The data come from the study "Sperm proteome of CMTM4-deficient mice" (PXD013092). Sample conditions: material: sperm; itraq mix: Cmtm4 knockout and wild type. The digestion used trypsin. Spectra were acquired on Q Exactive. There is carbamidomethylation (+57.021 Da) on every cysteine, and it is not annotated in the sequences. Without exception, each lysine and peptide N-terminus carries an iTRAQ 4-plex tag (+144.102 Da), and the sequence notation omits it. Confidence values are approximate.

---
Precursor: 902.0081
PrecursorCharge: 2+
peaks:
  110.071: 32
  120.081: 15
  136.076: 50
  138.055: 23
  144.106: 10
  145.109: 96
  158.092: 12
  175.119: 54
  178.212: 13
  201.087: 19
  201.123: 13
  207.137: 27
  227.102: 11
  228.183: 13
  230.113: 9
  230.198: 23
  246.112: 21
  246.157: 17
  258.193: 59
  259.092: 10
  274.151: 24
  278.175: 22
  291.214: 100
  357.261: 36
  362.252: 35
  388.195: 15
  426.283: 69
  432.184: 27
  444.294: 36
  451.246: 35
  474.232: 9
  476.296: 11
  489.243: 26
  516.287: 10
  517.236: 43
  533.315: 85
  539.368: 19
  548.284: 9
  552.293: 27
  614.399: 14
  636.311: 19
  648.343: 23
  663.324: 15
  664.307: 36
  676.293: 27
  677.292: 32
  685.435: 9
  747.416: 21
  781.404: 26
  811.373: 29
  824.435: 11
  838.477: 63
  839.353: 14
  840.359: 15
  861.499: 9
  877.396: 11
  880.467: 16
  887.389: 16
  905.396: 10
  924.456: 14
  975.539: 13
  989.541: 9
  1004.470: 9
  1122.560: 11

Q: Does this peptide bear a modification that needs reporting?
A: Modifications to report: none.

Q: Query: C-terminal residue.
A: K (lysine).

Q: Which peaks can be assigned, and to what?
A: 291.214 y1 +K, 362.252 y2 +A, 476.296 y3 +N, 533.315 y4 +G, 648.343 y5 +D, 747.416 y6 +V, 989.541 y8 +EI, 258.193 b1 +L, 357.261 b2 +V, 444.294 b3 +S, 614.399 b5 +IG, 685.435 b6 +A, 516.287 y4-17, 426.283 b3-18, 539.368 b4-18, 230.198 a1, 145.109 intact tag

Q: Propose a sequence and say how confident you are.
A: LVSIGAEEIVDGNAK (almost certain)